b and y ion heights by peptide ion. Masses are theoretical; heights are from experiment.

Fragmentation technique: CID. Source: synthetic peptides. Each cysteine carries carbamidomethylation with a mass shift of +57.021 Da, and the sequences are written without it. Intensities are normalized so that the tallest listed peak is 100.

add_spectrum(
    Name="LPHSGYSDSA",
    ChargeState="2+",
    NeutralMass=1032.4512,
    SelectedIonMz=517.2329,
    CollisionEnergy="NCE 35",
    productMz=[177.087, 211.144, 292.114, 348.203, 371.680, 379.146, 429.193, 435.235, 460.691, 472.709, 492.257, 542.209, 599.231, 655.320, 686.263, 742.352, 823.322, 857.379, 920.374, 944.411],
    h=[19, 2, 5, 10, 2, 5, 12, 7, 4, 100, 8, 4, 4, 26, 8, 13, 3, 55, 2, 11],
    annotation=["y2", "b2", "y3", "b3", "b7^2", "y4", "b8^2", "b4", "y9^2", "b9^2", "b5", "y5", "y6", "b6", "y7", "b7", "y8", "b8", "y9", "b9"]
)

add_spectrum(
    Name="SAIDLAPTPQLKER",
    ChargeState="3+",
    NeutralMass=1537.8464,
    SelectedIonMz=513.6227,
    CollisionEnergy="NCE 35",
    productMz=[159.076, 175.119, 272.160, 385.730, 387.187, 432.257, 436.253, 484.780, 500.271, 520.298, 545.341, 571.309, 576.840, 634.354, 682.875, 690.896, 726.414, 770.452],
    h=[4, 2, 8, 8, 12, 1, 3, 89, 22, 17, 2, 27, 31, 78, 2, 100, 2, 7],
    annotation=["b2", "y1", "b3", "y6^2", "b4", "y3", "y7^2", "y8^2", "b5", "y9^2", "y4", "b6", "y10^2", "y11^2", "b13^2", "y12^2", "y13^2", "y6"]
)

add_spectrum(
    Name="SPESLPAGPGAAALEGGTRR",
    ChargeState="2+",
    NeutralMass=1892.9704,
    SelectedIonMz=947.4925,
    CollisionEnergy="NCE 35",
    productMz=[314.135, 401.167, 514.251, 529.789, 546.311, 578.315, 606.826, 675.353, 682.341, 690.871, 739.362, 747.413, 788.437, 790.929, 836.415, 855.450, 859.474, 860.437, 893.436, 903.977, 930.512, 964.473, 1001.549, 1035.510, 1106.548, 1155.623, 1212.644, 1219.632, 1283.682, 1348.674, 1380.734, 1563.765, 1719.866],
    h=[3, 2, 3, 5, 22, 4, 3, 2, 7, 31, 2, 10, 2, 100, 2, 51, 3, 3, 6, 6, 17, 2, 3, 2, 2, 5, 5, 1, 3, 7, 8, 2, 7],
    annotation=["b3", "b4", "b5", "y11^2", "y5", "y12^2", "y13^2", "y6", "b7", "y15^2", "b8", "y16^2", "y7", "y17^2", "b9", "y18^2", "y8", "b19^2", "b10", "y19^2", "y9", "b11", "y10", "b12", "b13", "y12", "y13", "b14", "y14", "b15", "y15", "b18", "b19"]
)